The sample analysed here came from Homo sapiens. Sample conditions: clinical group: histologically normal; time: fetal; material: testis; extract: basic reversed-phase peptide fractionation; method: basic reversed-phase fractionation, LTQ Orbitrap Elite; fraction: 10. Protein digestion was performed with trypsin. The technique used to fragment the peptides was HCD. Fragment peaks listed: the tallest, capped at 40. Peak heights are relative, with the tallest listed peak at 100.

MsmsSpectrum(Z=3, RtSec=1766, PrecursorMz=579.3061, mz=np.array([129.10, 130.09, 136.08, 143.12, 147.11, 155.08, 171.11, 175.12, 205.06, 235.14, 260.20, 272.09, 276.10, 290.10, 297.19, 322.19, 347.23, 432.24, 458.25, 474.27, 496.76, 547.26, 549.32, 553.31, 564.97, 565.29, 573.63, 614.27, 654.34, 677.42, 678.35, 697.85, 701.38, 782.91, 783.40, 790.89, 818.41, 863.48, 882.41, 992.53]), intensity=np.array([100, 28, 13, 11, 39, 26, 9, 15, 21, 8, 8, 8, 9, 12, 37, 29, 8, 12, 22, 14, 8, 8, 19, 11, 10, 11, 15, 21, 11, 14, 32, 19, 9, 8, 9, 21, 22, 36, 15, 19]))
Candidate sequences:
#1 (+43.01)-KGLSSDLEGEKTTSLK (confidence 99%)
Theoretical neutral mass: 1734.9000 Da
Precursor error: -2.0 ppm
Matched intensity: 54%
Protein's organism: Homo sapiens
Observed mass: 1734.896 Da
Fragment matches: 129.10 [y1-H2O], 147.11 [y1], 863.48 [y8], 130.09 [y1-NH3], 614.27 [b6-NH3], 549.32 [y5], 697.85 [y13++], 992.53 [y9], 573.63 [p-NH3+++], 677.42 [y6], 432.24 [y8++], 290.10 [internal SSD], 654.34 [y12++], 553.31 [y10++], 783.40 [y15++ isotope], 782.91 [y15++], 260.20 [y2], 496.76 [y9++], 272.09 [internal SSD-H2O], 347.23 [y3]